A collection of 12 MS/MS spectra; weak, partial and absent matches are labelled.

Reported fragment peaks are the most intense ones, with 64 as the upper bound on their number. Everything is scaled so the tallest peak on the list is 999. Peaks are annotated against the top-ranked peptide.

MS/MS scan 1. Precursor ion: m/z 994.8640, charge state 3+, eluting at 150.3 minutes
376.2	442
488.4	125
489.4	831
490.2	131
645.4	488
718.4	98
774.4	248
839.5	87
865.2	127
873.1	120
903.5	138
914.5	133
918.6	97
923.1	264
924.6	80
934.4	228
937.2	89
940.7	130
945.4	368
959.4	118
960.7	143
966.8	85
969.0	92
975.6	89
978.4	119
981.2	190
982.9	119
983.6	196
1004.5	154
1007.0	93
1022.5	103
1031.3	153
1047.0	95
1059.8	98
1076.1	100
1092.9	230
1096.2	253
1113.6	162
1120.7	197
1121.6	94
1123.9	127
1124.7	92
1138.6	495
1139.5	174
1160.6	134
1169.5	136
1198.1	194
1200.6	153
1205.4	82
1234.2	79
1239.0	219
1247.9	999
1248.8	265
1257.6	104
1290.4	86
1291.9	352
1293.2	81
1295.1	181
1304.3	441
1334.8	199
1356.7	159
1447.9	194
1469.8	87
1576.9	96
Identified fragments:
376.2 → y(1)+
489.4 → y(2)+
645.4 → y(4)+
774.4 → y(5)+
903.5 → y(6)+
1004.5 → y(7)+
923.1 → y(15)++
718.4 → b(6)+
934.4 → b(8)+
1138.6 → b(10)+
1334.8 → b(12)+
1447.9 → b(13)+
1576.9 → b(14)+
839.5 → b(15)++
1169.5 → b(21)++
1198.1 → b(22)++
1247.9 → b(23)++
1304.3 → b(24)++
1200.6 → y(9)-H2O+
924.6 → b(17)-H2O++
981.2 → b(18)-H2O++
1096.2 → b(20)-H2O++
1160.6 → b(21)-H2O++
490.2 → y(2)+ M+1
1139.5 → b(10)+ M+1
Leading candidate: IFTDLQSEGFPVIETSTLTEEGVIK(tmt) - 99%
Modifications: a TMT 6/10/11-plex tag on K25; Matched intensity: 56%; Bond coverage: 14 of 24

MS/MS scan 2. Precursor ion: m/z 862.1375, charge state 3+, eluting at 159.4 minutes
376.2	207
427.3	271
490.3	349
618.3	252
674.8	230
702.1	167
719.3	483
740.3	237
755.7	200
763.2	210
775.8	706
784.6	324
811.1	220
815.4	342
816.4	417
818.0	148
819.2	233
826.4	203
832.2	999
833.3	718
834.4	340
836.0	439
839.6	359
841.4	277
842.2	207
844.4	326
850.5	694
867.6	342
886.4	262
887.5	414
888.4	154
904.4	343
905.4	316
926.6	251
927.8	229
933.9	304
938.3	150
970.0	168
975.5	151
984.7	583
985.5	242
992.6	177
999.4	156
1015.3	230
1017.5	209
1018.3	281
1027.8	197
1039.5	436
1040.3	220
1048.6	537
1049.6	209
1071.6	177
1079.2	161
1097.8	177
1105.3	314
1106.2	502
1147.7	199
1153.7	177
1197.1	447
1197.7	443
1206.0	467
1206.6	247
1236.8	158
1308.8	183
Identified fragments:
490.3 → y(4)+
618.3 → y(5)+
719.3 → y(6)+
904.4 → y(8)+
1017.5 → y(9)+
784.6 → b(12)++
841.4 → b(13)++
933.9 → b(15)++
1206.0 → b(20)++
886.4 → y(8)-H2O+
999.4 → y(9)-H2O+
Leading candidate: LSK(tmt)PFEAFLSFALANTQDTVR - 90%
Modifications: a TMT 6/10/11-plex tag on K3; Matched intensity: 17%; Bond coverage: 6 of 20

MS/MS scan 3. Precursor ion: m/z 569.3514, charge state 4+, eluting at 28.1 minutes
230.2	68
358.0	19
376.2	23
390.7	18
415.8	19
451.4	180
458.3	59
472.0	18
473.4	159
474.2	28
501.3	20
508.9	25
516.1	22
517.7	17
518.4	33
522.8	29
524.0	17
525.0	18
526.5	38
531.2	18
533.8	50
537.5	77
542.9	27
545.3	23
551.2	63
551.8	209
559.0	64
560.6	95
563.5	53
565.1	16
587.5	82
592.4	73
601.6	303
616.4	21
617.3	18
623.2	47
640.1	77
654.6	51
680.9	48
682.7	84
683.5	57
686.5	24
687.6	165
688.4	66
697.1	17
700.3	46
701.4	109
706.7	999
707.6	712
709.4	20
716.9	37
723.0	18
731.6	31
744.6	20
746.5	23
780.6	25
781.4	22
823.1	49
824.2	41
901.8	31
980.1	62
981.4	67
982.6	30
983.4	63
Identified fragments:
376.2 → y(1)+
473.4 → y(2)+
451.4 → y(4)++
551.8 → y(6)++
780.6 → y(10)++
587.5 → b(6)++
601.6 → b(10)+++
687.6 → b(8)++ or a(2)+
474.2 → y(2)+ M+1
Leading candidate: (tmt)-KK(tmt)AEEEAEAK(tmt)PK(tmt) - 60%; alternatively K(tmt)K(tmt)AEEEAEAK(tmt)PK(tmt) - 40%
Too few site-determining ions to place the modification firmly.

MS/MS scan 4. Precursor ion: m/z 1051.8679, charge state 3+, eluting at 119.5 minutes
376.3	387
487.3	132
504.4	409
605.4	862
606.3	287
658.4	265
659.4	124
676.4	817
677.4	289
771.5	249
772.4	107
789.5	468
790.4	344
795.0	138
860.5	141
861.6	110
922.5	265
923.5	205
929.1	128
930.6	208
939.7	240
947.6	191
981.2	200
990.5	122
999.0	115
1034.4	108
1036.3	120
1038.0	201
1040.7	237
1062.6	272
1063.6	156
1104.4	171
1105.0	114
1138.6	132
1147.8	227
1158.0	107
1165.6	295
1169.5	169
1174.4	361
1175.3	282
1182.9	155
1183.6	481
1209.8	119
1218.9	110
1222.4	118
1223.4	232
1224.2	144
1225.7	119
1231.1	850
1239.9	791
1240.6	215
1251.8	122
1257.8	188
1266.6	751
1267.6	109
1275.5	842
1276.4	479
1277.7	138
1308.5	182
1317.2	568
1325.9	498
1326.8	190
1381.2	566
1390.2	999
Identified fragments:
376.3 → y(1)+
504.4 → y(2)+
605.4 → y(3)+
676.4 → y(4)+
789.5 → y(5)+
860.5 → y(6)+
947.6 → y(7)+
1062.6 → y(8)+
1223.4 → y(20)++
1308.5 → y(22)++
939.7 → b(16)++
1147.8 → b(20)++
1182.9 → b(21)++
1239.9 → b(22)++
1275.5 → b(23)++
1325.9 → b(24)++
487.3 → y(2)-NH3+
658.4 → y(4)-H2O+
771.5 → y(5)-H2O+
1165.6 → y(19)-H2O++
1138.6 → b(20)-H2O++
930.6 → y(7)-NH3+ or b(16)-H2O++
1174.4 → y(19)++ or b(21)-H2O++
606.3 → y(3)+ M+1
677.4 → y(4)+ M+1
1063.6 → y(8)+ M+1
Leading candidate: YFDLGLPNRDQTDDQVTIDSALATQK(tmt) - 99%
Modifications: a TMT 6/10/11-plex tag on K26; Matched intensity: 49%; Bond coverage: 11 of 25

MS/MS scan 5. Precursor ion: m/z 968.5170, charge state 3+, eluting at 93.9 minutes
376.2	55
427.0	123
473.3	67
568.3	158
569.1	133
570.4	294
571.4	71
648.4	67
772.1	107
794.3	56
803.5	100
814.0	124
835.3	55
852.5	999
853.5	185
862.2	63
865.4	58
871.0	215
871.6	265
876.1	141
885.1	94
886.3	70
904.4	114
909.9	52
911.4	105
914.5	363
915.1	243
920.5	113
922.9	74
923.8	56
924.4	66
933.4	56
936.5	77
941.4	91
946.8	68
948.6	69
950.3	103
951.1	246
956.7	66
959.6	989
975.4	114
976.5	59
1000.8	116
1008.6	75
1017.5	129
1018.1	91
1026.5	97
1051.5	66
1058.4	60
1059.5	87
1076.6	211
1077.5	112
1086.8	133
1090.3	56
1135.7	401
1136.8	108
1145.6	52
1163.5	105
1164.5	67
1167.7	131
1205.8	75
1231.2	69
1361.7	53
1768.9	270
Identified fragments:
376.2 → y(1)+
473.3 → y(2)+
570.4 → y(3)+
852.5 → y(6)+
427.0 → y(6)++
1135.7 → y(9)+
568.3 → y(9)++
772.1 → y(13)++
871.0 → y(15)++
914.5 → y(16)++
1000.8 → y(18)++
1086.8 → y(20)++
803.5 → b(8)+
904.4 → b(9)+
975.4 → b(10)+
1076.6 → b(11)+
1163.5 → b(12)+
1361.7 → b(14)+
835.3 → b(17)++
1768.9 → b(18)+
885.1 → b(18)++
933.4 → b(19)++
1026.5 → b(21)++
1167.7 → b(24)++
862.2 → y(15)-H2O++
1058.4 → b(11)-H2O+
1059.5 → b(11)-NH3+
1145.6 → b(12)-H2O+
876.1 → b(18)-H2O++
924.4 → b(19)-H2O++
1017.5 → b(21)-H2O++
571.4 → y(3)+ M+1
853.5 → y(6)+ M+1
976.5 → b(10)+ M+1
1077.5 → b(11)+ M+1
1136.8 → y(9)+ M+1
1164.5 → b(12)+ M+1
Leading candidate: YDIPATAATATSPTPNPVPSVPANPPK(tmt) - 90%
Modifications: a TMT 6/10/11-plex tag on K27; Matched intensity: 61%; Bond coverage: 14 of 26

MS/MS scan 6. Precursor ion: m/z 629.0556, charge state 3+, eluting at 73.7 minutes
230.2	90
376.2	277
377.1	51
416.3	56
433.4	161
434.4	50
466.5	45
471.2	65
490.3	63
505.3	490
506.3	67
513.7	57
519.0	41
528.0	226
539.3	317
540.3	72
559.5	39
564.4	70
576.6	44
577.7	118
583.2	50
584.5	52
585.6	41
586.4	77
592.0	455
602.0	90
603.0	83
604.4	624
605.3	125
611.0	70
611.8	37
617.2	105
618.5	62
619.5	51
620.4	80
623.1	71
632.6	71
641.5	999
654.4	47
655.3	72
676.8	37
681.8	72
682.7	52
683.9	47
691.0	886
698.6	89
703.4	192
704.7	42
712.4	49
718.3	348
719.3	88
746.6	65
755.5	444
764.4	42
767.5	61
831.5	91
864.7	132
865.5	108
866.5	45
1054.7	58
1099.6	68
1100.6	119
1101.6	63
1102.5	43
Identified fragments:
376.2 → y(1)+
505.3 → y(2)+
604.4 → y(3)+
703.4 → y(4)+
831.5 → y(5)+
416.3 → y(5)++
764.4 → y(12)++
584.5 → b(3)+
712.4 → b(4)+
1054.7 → b(8)+
528.0 → b(8)++
592.0 → b(9)++
641.5 → b(10)++
691.0 → b(11)++
755.5 → b(12)++
586.4 → y(3)-H2O+
377.1 → y(1)+ M+1
506.3 → y(2)+ M+1
605.3 → y(3)+ M+1
Leading candidate: K(tmt)ILQDGGLQVVEK(tmt) - 95%
Modifications: a TMT 6/10/11-plex tag on K1 and a TMT 6/10/11-plex tag on K13; Matched intensity: 59%; Bond coverage: 8 of 12

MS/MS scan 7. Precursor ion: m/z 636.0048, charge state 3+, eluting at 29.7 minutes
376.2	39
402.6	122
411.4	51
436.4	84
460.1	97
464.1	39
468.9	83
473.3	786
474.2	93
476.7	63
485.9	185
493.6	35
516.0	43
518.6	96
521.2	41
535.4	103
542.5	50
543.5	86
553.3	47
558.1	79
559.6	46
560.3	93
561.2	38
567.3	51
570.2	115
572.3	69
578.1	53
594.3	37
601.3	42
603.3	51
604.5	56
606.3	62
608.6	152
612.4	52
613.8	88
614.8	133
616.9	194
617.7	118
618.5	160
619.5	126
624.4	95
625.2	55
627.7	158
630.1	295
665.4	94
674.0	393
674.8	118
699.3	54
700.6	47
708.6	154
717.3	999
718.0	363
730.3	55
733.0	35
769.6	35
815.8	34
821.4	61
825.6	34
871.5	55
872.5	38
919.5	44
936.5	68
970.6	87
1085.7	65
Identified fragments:
376.2 → y(1)+
473.3 → y(2)+
560.3 → y(3)+
821.4 → y(5)+
936.5 → y(6)+
468.9 → y(6)++
518.6 → y(7)++
871.5 → b(6)+
436.4 → b(6)++
970.6 → b(7)+
485.9 → b(7)++
1085.7 → b(8)+
543.5 → b(8)++
616.9 → b(9)++
674.0 → b(10)++
717.3 → b(11)++
708.6 → b(11)-H2O++
630.1 → p-H2O+++
474.2 → y(2)+ M+1
561.2 → y(3)+ M+1
872.5 → b(6)+ M+1
Leading candidate: K(tmt)AEPSEVDM(ox)NSPK(tmt) - 75%; alternatively (tmt)-KAEPSEVDM(ox)NSPK(tmt) - 20%
Too few site-determining ions to place the modification firmly.

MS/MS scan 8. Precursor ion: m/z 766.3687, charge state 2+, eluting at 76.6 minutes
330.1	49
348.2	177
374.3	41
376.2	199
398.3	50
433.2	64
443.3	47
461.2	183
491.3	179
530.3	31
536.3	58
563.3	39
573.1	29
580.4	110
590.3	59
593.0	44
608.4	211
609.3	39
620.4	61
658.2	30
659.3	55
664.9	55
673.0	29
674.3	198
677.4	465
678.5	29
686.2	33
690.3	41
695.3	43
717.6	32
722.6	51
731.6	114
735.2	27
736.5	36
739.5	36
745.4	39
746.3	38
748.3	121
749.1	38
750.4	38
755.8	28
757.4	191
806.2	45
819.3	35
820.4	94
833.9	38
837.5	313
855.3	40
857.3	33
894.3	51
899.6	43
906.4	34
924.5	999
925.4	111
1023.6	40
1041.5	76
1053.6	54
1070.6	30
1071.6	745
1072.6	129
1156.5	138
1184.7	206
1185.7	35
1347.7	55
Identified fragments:
376.2 → y(1)+
491.3 → y(2)+
620.4 → y(3)+
677.4 → y(4)+
837.5 → y(5)+
924.5 → y(6)+
1071.6 → y(7)+
536.3 → y(7)++
1184.7 → y(8)+
593.0 → y(8)++
1347.7 → y(9)+
674.3 → y(9)++
348.2 → b(3)+
461.2 → b(4)+
608.4 → b(5)+
695.3 → b(6)+
855.3 → b(7)+
1041.5 → b(9)+
1156.5 → b(10)+
820.4 → y(5)-NH3+
906.4 → y(6)-H2O+
1053.6 → y(7)-H2O+
330.1 → b(3)-H2O+
443.3 → b(4)-H2O+
590.3 → b(5)-H2O+
894.3 → b(8)-H2O+
1023.6 → b(9)-H2O+
433.2 → a(4)+
580.4 → a(5)+
757.4 → p-H2O++
609.3 → b(5)+ M+1
678.5 → y(4)+ M+1
925.4 → y(6)+ M+1
1072.6 → y(7)+ M+1
1185.7 → y(8)+ M+1
Leading candidate: SPYLFSC(cam)GEDK(tmt) - 99%
Modifications: carbamidomethylation on C7 and a TMT 6/10/11-plex tag on K11; Matched intensity: 81%; Bond coverage: 9 of 10

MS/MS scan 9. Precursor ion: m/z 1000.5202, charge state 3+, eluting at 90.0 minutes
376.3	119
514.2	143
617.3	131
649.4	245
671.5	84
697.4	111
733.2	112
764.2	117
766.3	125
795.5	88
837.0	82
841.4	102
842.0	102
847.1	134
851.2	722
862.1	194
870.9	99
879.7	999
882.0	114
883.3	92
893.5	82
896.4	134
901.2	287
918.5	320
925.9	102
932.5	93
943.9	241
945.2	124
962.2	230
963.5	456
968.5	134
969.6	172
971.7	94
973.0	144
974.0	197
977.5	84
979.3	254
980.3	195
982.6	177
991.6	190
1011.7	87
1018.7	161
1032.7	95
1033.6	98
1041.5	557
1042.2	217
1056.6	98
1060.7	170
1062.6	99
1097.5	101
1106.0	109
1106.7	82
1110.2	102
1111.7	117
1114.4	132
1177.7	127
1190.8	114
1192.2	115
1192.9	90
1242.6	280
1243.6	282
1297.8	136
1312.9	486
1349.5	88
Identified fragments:
376.3 → y(1)+
617.3 → y(3)+
963.5 → y(6)+
1062.6 → y(7)+
1190.8 → y(8)+
879.7 → y(13)++
943.9 → y(14)++
1041.5 → y(16)++
1106.0 → y(17)++
1243.6 → y(19)++
514.2 → b(5)+
918.5 → b(8)+
1114.4 → b(10)+
1242.6 → b(11)+
841.4 → b(15)++
969.6 → b(17)++
1192.2 → b(21)++
1312.9 → b(23)++
Leading candidate: NPSTNFQEPVQPLTQQQVAQM(ox)QLK(tmt) - 90%
Modifications: oxidation on M21 and a TMT 6/10/11-plex tag on K24; Matched intensity: 42%; Bond coverage: 11 of 23

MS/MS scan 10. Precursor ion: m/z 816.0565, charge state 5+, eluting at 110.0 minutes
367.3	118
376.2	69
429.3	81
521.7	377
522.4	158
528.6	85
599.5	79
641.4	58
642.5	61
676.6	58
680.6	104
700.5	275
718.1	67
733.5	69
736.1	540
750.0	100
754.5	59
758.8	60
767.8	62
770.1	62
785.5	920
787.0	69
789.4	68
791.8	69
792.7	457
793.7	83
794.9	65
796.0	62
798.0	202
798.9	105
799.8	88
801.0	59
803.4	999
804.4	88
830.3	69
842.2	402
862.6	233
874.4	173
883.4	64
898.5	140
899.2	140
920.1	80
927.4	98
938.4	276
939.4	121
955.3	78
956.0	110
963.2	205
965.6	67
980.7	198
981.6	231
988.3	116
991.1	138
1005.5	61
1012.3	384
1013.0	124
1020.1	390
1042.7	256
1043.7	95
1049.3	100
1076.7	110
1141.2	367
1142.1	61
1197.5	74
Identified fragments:
376.2 → y(1)+
733.5 → y(2)+
367.3 → y(2)++
1042.7 → y(5)+
521.7 → y(5)++
700.5 → y(6)++
736.1 → y(7)++
792.7 → y(8)++
842.2 → y(9)++
898.5 → y(10)++
963.2 → y(11)++
785.5 → y(15)+++
938.4 → b(6)+
798.0 → b(10)++
862.6 → b(11)++
1020.1 → b(14)++
1076.7 → b(15)++
1141.2 → b(16)++
1197.5 → b(17)++
1012.3 → b(21)+++
939.4 → b(6)+ M+1
1043.7 → y(5)+ M+1
Leading candidate: (tmt)-AM(ox)DEMN(deam)GK(tmt)EIEGEEIEIVLAK(tmt)PPDK(tmt)K(tmt) - 60%; alternatively (tmt)-AMDEM(ox)N(deam)GK(tmt)EIEGEEIEIVLAK(tmt)PPDK(tmt)K(tmt) - 35%
Too few site-determining ions to place the modification firmly.

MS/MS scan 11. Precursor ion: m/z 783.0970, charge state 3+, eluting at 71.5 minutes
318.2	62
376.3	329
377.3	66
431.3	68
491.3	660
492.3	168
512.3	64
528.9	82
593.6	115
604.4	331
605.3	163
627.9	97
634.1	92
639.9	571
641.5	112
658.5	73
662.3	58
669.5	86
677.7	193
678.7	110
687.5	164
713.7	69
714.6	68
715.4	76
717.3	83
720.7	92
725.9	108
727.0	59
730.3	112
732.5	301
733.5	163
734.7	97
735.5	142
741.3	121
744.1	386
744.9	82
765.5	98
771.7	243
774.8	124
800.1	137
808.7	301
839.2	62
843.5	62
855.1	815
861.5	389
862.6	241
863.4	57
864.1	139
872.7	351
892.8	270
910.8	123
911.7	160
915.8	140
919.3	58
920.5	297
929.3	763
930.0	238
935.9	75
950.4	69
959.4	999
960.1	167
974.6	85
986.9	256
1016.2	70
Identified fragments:
376.3 → y(1)+
491.3 → y(2)+
604.4 → y(3)+
732.5 → y(4)+
861.5 → y(5)+
974.6 → y(6)+
910.8 → y(12)++
959.4 → y(13)++
639.9 → y(13)+++
677.7 → y(14)+++
720.7 → y(15)+++
318.2 → b(3)+
528.9 → b(8)++
593.6 → b(9)++
687.5 → b(11)++
744.1 → b(12)++
808.7 → b(13)++
872.7 → b(14)++
929.3 → b(15)++
715.4 → y(4)-NH3+
843.5 → y(5)-H2O+
627.9 → b(10)-H2O++
377.3 → y(1)+ M+1
492.3 → y(2)+ M+1
605.3 → y(3)+ M+1
733.5 → y(4)+ M+1
862.6 → y(5)+ M+1
Leading candidate: STELPGK(tmt)NESTIEQIDK(tmt) - 99%
Modifications: a TMT 6/10/11-plex tag on K7 and a TMT 6/10/11-plex tag on K17; Matched intensity: 59%; Bond coverage: 12 of 16

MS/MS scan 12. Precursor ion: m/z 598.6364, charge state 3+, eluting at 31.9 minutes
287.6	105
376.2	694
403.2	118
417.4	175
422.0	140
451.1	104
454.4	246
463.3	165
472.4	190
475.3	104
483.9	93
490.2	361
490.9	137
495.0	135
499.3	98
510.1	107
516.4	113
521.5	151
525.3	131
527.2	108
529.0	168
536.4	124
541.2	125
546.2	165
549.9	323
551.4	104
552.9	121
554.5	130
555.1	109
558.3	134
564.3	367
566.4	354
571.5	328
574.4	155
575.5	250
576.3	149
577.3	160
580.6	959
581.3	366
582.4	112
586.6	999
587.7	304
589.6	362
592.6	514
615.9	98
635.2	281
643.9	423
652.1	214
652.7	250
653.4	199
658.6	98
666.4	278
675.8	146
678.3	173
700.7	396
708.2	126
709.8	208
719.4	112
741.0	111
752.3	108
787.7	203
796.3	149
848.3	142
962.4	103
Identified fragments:
376.2 → y(1)+
463.3 → y(2)+
564.3 → y(3)+
635.2 → y(4)+
652.7 → y(10)++
796.3 → y(13)++
472.4 → b(9)++
580.6 → b(11)++
615.9 → b(12)++
666.4 → b(13)++
709.8 → b(14)++
571.5 → b(11)-H2O++
700.7 → b(14)-H2O++
490.2 → b(5)+ or y(7)++
592.6 → p-H2O+++
Leading candidate: TTASEPVEQSEATSK(tmt) - 99%
Modifications: a TMT 6/10/11-plex tag on K15; Matched intensity: 37%; Bond coverage: 7 of 14

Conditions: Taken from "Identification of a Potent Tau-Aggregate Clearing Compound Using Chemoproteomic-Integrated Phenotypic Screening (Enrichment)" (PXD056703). The sample comes from Homo sapiens. Recorded for this sample: strain: SH-SY5Y; material: cell lysate; extract: streptavidin enrichment of probe-labelled proteins. The peptides result from digestion with trypsin. Which instrument and fragmentation? Orbitrap Fusion Lumos and CID. Expect fragment mass errors of up to 0.5 m/z.